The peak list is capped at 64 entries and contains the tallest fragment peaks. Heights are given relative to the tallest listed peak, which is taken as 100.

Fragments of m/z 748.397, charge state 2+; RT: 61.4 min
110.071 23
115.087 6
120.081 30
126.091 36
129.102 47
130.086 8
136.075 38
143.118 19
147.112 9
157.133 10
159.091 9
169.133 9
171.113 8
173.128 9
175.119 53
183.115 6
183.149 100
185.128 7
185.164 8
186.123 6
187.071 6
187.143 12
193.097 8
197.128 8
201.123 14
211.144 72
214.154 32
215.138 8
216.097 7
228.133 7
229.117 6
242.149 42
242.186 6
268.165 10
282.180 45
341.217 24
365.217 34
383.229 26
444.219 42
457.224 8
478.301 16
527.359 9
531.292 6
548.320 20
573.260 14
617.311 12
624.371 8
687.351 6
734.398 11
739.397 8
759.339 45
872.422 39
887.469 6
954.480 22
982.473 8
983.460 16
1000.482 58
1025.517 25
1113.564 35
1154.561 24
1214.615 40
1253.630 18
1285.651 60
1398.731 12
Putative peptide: PLATIQIWEGPDR
Estimated confidence: very strong
Mods: none
Monoisotopic mass: 1494.7831 Da
Intensity explained: 63%
Backbone bonds with an ion: 10 of 12
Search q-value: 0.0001
From protein: 4-oxalocrotonate tautomerase (Moth_2264, Q2RG88)
Protein positions: 2-14
Taxon: Moorella thermoacetica
Measured neutral mass: 1494.779 Da
What each peak is:
* 175.119 = y1
* 444.219 = y4
* 573.260 = y5
* 759.339 = y6
* 872.422 = y7
* 1000.482 = y8
* 1113.564 = y9
* 1214.615 = y10
* 1285.651 = y11
* 1398.731 = y12
* 211.144 = b2
* 282.180 = b3
* 383.229 = b4
* 624.371 = b6
* 982.473 = y8-H2O
* 983.460 = y8-NH3
* 365.217 = b4-H2O
* 478.301 = b5-H2O
* 183.149 = a2
* 739.397 = parent-H2O++
* 157.133 = internal-LA-CO
* 185.128 = internal-LA
* 187.071 = internal-EG
* 187.143 = internal-TI-CO
* 197.128 = internal-TI-H2O
* 214.154 = internal-IQ-CO
* 215.138 = internal-TI
* 242.149 = internal-IQ
* 159.091 = W immonium

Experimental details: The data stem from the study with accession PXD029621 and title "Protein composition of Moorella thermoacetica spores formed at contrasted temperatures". The material is from Moorella thermoacetica ATCC 39073. Spores lysed by bead beating, proteins given a short SDS-PAGE migration and in-gel trypsin digestion; nanoLC C18 75-min gradient on a Q Exactive Plus, data-dependent HCD, label-free spectral counting. Conditions of this sample: strain: ATCC 39073; material: spores; treatment: sporulation at 55 °C; medium: meat liver agar; extract: total spore protein extract. Peptides were generated by digestion with trypsin. MS instrument: Exactive Plus | fragmentation: HCD.